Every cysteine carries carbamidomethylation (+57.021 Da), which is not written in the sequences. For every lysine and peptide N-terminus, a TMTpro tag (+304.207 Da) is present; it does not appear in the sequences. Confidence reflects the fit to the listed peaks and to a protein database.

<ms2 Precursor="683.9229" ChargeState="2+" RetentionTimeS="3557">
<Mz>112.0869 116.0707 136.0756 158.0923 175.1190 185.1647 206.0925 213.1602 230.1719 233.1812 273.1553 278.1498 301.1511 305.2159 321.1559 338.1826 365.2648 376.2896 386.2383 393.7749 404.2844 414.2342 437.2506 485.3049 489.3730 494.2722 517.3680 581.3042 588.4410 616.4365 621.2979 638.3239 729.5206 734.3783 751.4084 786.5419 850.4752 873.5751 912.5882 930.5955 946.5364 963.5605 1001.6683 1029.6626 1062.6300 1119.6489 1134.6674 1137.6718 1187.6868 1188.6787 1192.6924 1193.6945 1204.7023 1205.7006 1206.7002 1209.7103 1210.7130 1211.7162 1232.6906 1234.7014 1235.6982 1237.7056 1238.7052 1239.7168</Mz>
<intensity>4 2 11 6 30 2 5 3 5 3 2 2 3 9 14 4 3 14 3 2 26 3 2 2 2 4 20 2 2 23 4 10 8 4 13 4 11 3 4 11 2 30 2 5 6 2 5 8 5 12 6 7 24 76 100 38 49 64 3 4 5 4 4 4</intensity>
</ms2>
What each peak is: 175.12: y1+ | 338.18: y2+ | 437.25: y3+ | 494.27: y4+ | 581.30: y5+ | 638.32: y6+ | 751.41: y7+ | 850.48: y8+ | 963.56: y9+ | 404.28: b1+ | 517.37: b2+ | 616.44: b3+ | 729.52: b4+ | 786.54: b5+ | 873.58: b6+ | 930.60: b7+ | 1029.66: b8+ | 158.09: y1-NH3+ | 321.16: y2-NH3+ | 621.30: y6-NH3+ | 734.38: y7-NH3+ | 946.54: y9-NH3+ | 912.59: b7-H2O+ | 376.29: a1+ | 489.37: a2+ | 588.44: a3+ | 1001.67: a8+ | 301.15: internal GSGV | 112.09: imm R-NH3 | 136.08: imm Y | 305.22: intact tag
Rank 1: VLVLGSGVYR
Match probability: 99%
Theoretical neutral mass: 1365.8305 Da
Cleavages seen: 9 of 9
Peptide ends: one end was not made by the enzyme
Order not fixed by the main ion series: none

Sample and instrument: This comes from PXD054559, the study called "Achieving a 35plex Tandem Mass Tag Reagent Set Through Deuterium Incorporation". The sample was obtained from Homo sapiens. The sample: material: cells. Proteins were digested with trypsin. The spectra were recorded with HCD fragmentation.